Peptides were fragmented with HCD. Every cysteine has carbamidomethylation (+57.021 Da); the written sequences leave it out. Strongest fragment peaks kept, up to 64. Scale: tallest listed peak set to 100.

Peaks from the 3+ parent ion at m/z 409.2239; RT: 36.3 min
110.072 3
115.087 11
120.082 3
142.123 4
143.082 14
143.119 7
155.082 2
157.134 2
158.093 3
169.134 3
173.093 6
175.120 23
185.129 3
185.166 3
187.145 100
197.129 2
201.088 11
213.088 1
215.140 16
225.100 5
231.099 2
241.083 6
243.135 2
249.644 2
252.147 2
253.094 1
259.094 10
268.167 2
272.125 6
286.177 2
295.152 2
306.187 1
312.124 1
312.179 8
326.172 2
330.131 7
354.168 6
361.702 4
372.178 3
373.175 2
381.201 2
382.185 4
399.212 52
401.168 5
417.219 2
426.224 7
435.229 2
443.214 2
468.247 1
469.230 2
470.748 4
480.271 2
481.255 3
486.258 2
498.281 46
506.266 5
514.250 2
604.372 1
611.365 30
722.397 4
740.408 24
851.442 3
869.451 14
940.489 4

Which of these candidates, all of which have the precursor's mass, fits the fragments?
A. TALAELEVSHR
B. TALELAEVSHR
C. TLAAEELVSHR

Answer: C

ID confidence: 99%
Marked peaks: 110.072 Imm-H; 115.087 AA-CO internal; 143.082 AA internal; 157.134 LA-CO internal; 158.093 y1-NH3; 173.093 AE-CO internal; 175.120 y1; 185.129 LA internal; 187.145 a2; 197.129 b2-H2O; 201.088 AE internal; 215.140 b2; 225.100 SH internal; 231.099 EE-CO internal; 241.083 EE-H2O internal; 243.135 EL internal; 249.644 y4++; 259.094 EE internal; 268.167 b3-H2O; 272.125 AAE internal; 286.177 b3; 295.152 y2-NH3; 306.187 y5++; 312.179 y2; 330.131 AEE internal; 354.168 EEL-H2O internal; 361.702 y6-H2O++; 372.178 EEL internal; 381.201 y3-H2O; 382.185 y3-NH3; 399.212 y3; 401.168 AAEE internal; 426.224 y7-H2O++; 435.229 y7++; 443.214 AEEL internal; 468.247 b5-H2O; 470.748 y8++; 480.271 y4-H2O; 481.255 y4-NH3; 486.258 b5; 498.281 y4; 506.266 y9++; 611.365 y5; 722.397 y6-H2O; 740.408 y6; 851.442 y7-H2O; 869.451 y7; 940.489 y8